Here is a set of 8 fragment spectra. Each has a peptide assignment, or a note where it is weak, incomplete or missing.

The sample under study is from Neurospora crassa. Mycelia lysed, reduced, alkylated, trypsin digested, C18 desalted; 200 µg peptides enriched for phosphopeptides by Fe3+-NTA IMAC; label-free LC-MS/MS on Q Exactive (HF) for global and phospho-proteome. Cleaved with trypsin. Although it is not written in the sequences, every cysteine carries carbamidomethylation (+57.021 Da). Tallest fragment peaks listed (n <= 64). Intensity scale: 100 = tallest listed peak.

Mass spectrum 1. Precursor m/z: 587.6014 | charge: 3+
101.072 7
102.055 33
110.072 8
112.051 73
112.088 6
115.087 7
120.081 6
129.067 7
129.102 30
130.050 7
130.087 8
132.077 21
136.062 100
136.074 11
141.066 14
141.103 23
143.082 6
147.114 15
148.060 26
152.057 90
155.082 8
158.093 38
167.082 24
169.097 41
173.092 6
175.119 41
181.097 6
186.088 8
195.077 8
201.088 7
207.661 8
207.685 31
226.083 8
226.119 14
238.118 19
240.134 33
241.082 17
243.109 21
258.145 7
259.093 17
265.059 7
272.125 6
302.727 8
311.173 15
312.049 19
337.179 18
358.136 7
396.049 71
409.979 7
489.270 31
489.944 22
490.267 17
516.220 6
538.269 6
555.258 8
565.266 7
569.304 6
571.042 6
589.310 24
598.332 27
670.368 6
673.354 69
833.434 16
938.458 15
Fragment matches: 147.114 (y1 +K); 673.354 (y7); 337.179 (y7++); 186.088 (b2 +NA); 243.109 (b3 +G); 358.136 (b4 +D); 129.102 (y1-H2O); 130.087 (y1-NH3); 258.145 (y2-H2O); 226.083 (b3-NH3); 158.093 (a2); 101.072 (imm Q); 102.055 (imm E)
Sequences that fit:
- NAGDVQAPS(ph)PAPGATAEK (0.90)
Elemental formula: C70H114N21O30P | Share of listed intensity explained: 21% | Taxon: Neurospora crassa | Order taken from the database: N1-A2, V5-A11, P12-E17

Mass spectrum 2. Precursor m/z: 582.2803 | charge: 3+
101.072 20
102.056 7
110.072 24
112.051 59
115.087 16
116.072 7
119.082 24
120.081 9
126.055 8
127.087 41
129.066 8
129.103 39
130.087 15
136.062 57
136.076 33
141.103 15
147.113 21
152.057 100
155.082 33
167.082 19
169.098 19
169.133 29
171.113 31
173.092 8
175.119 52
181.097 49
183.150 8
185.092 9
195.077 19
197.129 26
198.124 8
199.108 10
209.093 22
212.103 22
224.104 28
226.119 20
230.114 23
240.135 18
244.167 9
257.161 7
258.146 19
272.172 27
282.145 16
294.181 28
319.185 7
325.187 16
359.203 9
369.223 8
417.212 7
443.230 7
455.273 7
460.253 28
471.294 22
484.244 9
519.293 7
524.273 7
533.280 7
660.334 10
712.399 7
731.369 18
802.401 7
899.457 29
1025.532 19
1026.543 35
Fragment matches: 175.119 (y1 +R); 460.253 (y4 +PTS); 660.334 (y6 +AE); 731.369 (y7 +A); 802.401 (y8 +A); 899.457 (y9 +P); 230.114 (b2 +TQ); 443.230 (y4-NH3); 212.103 (b2-H2O); 101.072 (imm Q); 102.056 (imm E)
Sequences that fit:
- TQPLT(ph)PQPAAAEPTSR (0.90)
Elemental formula: C71H118N21O28P | Share of listed intensity explained: 17% | Taxon: Neurospora crassa | Order taken from the database: T1-Q2, P3-Q7, A11-E12, P13-S15

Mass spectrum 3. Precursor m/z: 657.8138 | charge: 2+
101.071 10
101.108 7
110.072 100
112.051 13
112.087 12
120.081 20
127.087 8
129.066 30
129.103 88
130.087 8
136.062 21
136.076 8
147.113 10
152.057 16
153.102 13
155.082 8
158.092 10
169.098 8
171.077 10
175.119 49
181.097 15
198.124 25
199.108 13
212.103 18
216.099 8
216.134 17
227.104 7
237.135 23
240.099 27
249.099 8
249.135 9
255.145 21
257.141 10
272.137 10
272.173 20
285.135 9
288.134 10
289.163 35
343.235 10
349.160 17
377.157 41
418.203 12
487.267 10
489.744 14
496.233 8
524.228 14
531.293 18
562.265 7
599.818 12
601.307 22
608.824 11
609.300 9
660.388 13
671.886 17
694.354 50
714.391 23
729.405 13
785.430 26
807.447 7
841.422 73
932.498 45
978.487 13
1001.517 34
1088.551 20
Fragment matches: 175.119 (y1 +R); 272.173 (y2 +P); 487.267 (y4 +TN); 601.307 (y5 +N); 714.391 (y6 +I); 785.430 (y7 +A); 932.498 (y8 +F); 216.134 (b2 +KS); 158.092 (y1-NH3); 255.145 (y2-NH3); 1001.517 (y9-H3PO4); 1088.551 (y10-H3PO4); 198.124 (b2-H2O); 199.108 (b2-NH3); 101.108 (a1); 608.824 (parent-H3PO4++); 112.087 (imm R-NH3); 120.081 (imm F)
Sequences that fit:
- KSS(ph)FAINTNPR (0.98)
Elemental formula: C53H88N17O20P | Share of listed intensity explained: 30% | Taxon: Neurospora crassa | Order taken from the database: K1-S2, T8-N9

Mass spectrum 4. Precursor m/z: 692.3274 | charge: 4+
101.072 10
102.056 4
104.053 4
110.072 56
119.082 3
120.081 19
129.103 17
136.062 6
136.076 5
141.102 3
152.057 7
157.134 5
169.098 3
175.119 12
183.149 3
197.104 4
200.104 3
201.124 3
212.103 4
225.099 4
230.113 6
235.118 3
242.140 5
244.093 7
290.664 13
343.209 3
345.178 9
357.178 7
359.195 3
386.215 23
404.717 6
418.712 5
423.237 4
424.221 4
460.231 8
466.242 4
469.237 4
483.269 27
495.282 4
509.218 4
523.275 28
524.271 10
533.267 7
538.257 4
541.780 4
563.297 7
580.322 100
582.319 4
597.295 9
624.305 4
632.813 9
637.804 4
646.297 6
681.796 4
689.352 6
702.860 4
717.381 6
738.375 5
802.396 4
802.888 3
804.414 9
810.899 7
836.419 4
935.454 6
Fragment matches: 175.119 (y1 +R); 483.269 (y4 +PPN); 242.140 (y4++); 580.322 (y5 +P); 290.664 (y5++); 717.381 (y6 +H); 359.195 (y6++); 804.414 (y7 +S); 935.454 (y8 +M); 702.860 (y12++); 738.375 (y13++ +A); 802.396 (y14++ +Q); 230.113 (b2 +TQ); 386.215 (b3 +R); 523.275 (b4 +H); 681.796 (b11++); 466.242 (y4-NH3); 563.297 (y5-NH3); 637.804 (y11-NH3++); 212.103 (b2-H2O); 689.352 (b6-H3PO4); 345.178 (b6-H3PO4++); 836.419 (b7-H3PO4); 418.712 (b7-H3PO4++); 469.237 (b8-H3PO4++); 509.218 (b8-H2O++); 533.267 (b9-H3PO4++); 597.295 (b10-H3PO4++); 632.813 (b11-H3PO4++); 810.899 (b14-H3PO4++); 495.282 (a4); 197.104 (internal SH-CO); 200.104 (internal QA); 225.099 (internal SH); 235.118 (internal HP); 244.093 (internal QD); 357.178 (internal IQD); 101.072 (imm Q); 104.053 (imm M); 110.072 (imm H); 120.081 (imm F)
Sequences that fit:
- TQRHPS(ph)FTQQAIQDLMSHPPPNR (0.95)
Elemental formula: C115H181N38O38PS | Share of listed intensity explained: 79% | Taxon: Neurospora crassa | Order taken from the database: T1-Q2, P5-Q9, I12-L15, P20-N22

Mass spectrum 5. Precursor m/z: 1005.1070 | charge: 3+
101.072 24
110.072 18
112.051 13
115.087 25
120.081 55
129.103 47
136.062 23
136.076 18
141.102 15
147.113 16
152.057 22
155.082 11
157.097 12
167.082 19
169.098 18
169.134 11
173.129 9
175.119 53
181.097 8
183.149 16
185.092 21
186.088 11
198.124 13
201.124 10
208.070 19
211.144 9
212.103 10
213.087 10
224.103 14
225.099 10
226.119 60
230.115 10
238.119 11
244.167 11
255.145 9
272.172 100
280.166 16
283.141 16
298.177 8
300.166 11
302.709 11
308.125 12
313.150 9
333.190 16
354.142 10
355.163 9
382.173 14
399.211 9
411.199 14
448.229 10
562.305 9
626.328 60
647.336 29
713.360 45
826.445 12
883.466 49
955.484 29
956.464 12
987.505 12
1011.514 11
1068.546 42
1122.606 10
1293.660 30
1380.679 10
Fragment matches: 175.119 (y1 +R); 272.172 (y2 +P); 626.328 (y5 +PQE); 713.360 (y6 +S); 826.445 (y7 +L); 883.466 (y8 +G); 1068.546 (y10 +GQ); 1293.660 (y12 +PQ); 647.336 (y12++); 1380.679 (y13 +S); 255.145 (y2-NH3); 157.097 (internal PS-CO); 167.082 (internal PS-H2O); 173.129 (internal SL-CO); 185.092 (internal PS); 186.088 (internal AN); 198.124 (internal PQ-CO); 201.124 (internal SL); 226.119 (internal PQ); 280.166 (internal PSL-H2O); 283.141 (internal PQG); 298.177 (internal PSL); 313.150 (internal SPQ); 355.163 (internal PQE); 411.199 (internal PQGQ); 101.072 (imm Q); 110.072 (imm H); 120.081 (imm F); 136.076 (imm Y)
Sequences that fit:
- SGSSANM(ox)YAHS(ph)PSLFSPQGQGLSPQEPR (0.30)
- SGSS(ph)ANM(ox)YAHSPSLFSPQGQGLSPQEPR (0.15)
- S(ph)GSSANM(ox)YAHSPSLFSPQGQGLSPQEPR (0.15)
- SGS(ph)SANM(ox)YAHSPSLFSPQGQGLSPQEPR (0.15)
Localization is not certain.

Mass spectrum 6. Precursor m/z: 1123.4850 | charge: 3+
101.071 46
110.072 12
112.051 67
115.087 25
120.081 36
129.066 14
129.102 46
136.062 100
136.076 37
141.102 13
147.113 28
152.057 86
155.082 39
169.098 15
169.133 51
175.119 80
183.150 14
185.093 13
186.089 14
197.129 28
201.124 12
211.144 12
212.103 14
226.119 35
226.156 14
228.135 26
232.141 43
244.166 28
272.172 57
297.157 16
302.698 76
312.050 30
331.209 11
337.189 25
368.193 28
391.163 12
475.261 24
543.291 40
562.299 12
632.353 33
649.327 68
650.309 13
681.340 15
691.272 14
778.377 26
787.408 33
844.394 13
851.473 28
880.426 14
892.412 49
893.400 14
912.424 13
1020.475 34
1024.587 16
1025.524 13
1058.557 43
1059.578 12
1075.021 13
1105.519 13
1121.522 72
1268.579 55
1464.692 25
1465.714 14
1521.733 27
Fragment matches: 175.119 (y1 +R); 232.141 (y2 +G); 331.209 (y3 +V); 475.261 (y5 +GS); 562.299 (y6 +S); 649.327 (y7 +S); 778.377 (y8 +E); 892.412 (y9 +N); 1020.475 (y10 +Q); 1121.522 (y11 +T); 1268.579 (y12 +F); 1464.692 (y14 +PV); 1521.733 (y15 +G); 880.426 (y17-H2O++); 691.272 (b7-H3PO4); 101.071 (imm Q); 120.081 (imm F); 136.076 (imm Y)
Sequences that fit:
- ADSYQGS(ph)PTQS(ph)PIVQQGPVFTQNESSGSVGR (0.65)
- ADS(ph)YQGSPTQS(ph)PIVQQGPVFTQNESSGSVGR (0.10)
- ADSYQGS(ph)PT(ph)QSPIVQQGPVFTQNESSGSVGR (0.05)
Localization is not certain.
Taxon: Neurospora crassa

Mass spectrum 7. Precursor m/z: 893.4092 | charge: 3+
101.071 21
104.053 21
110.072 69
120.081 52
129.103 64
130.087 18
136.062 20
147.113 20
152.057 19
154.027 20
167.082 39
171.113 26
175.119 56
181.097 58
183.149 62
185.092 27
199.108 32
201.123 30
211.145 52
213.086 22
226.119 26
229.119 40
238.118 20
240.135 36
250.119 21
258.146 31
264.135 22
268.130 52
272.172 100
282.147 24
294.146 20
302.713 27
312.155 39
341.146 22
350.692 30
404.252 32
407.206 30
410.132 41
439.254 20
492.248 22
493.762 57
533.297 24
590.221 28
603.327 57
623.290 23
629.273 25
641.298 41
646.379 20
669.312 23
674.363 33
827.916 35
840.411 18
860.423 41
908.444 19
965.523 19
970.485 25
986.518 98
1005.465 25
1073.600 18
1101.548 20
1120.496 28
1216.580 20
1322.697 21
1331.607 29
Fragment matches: 147.113 (y1 +K); 404.252 (y3 +KE); 533.297 (y4 +E); 646.379 (y5 +L); 986.518 (y8 +PDQ); 493.762 (y8++); 1101.548 (y9 +D); 1216.580 (y10 +D); 1331.607 (y11 +D); 827.916 (y14++ +PLL); 970.485 (y17++ +PST); 229.119 (b2 +LD); 410.132 (b3 +T(ph)); 129.103 (y1-H2O); 130.087 (y1-NH3); 258.146 (y2-H2O); 312.155 (b3-H3PO4); 590.221 (b5-H2O); 641.298 (b6-H3PO4); 201.123 (a2); 341.146 (internal PDQ); 439.254 (internal PLLD); 669.312 (internal PLLDDD); 101.071 (imm Q); 104.053 (imm M)
Sequences that fit:
- LDT(ph)PTMPSTPLLDDDPDQLEKEK (0.95)
Elemental formula: C111H181N26O46PS | Share of listed intensity explained: 38% | Taxon: Neurospora crassa | Order taken from the database: L1-D2, P4-M6, P7-T9, P10-L12, P16-Q18, K21-E22

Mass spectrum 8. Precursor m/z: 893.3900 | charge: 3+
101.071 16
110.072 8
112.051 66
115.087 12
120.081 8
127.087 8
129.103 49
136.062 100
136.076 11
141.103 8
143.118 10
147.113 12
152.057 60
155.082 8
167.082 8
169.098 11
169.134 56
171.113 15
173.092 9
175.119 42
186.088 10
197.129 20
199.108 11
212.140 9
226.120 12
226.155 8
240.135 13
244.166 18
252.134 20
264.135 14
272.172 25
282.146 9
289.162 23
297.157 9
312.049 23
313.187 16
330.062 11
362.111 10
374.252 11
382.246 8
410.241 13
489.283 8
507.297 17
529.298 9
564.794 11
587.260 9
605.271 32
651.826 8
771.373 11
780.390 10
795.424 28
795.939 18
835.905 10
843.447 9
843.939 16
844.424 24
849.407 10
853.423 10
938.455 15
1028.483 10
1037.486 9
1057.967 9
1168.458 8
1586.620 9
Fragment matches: 175.119 (y1 +R); 374.252 (y3 +AK); 489.283 (y4 +D); 564.794 (y10++); 651.826 (y12++ +SS); 780.390 (y15++ +ASV); 938.455 (y18++ +SND); 171.113 (b2 +GL); 240.135 (b3-H3PO4); 297.157 (b4-H3PO4); 410.241 (b5-H3PO4); 143.118 (a2); 101.071 (imm Q)
Sequences that fit:
- GLS(ph)GLS(ph)QSNDASVSSPAAERDDAKR (0.80)
- GLS(ph)GLSQS(ph)NDASVSSPAAERDDAKR (0.05)
Localization is not certain.
Taxon: Neurospora crassa